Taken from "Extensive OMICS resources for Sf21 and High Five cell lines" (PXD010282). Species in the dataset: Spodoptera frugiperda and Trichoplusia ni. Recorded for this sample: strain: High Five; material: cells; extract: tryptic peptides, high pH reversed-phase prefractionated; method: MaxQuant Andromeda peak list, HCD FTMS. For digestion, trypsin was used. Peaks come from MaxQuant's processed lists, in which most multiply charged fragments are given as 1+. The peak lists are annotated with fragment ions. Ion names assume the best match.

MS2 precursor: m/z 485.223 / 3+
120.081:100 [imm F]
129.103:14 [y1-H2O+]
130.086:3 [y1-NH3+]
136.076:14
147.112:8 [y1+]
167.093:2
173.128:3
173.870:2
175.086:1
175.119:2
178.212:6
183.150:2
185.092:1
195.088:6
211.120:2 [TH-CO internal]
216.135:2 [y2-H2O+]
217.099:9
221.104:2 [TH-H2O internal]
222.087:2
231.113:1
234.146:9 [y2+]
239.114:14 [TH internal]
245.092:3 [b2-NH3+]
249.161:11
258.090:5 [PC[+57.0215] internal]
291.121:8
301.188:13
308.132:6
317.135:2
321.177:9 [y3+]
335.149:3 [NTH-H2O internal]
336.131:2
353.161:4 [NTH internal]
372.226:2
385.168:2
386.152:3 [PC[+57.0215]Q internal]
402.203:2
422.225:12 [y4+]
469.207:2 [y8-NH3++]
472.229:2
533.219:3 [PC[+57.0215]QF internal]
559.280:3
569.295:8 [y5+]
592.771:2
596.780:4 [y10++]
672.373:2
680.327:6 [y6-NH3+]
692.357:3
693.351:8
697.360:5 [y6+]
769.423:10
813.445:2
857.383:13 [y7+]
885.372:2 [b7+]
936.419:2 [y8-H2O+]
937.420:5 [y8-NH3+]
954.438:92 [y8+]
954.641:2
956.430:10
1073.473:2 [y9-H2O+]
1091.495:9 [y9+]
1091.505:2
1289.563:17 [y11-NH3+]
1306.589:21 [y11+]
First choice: FNTHPC[+57.0215]QFTSSK (near certain, 99%)
PTMs: carbamidomethylation on C6
Monoisotopic mass: 1452.6456 Da
Explained intensity: 73%
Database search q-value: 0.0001
From protein: Dentin sialophosphoprotein (LOC113497177, A0A7E5VVM6)
Location: 115-126
Neutral mass: 1452.647 Da
Residues whose order the peaks leave open: none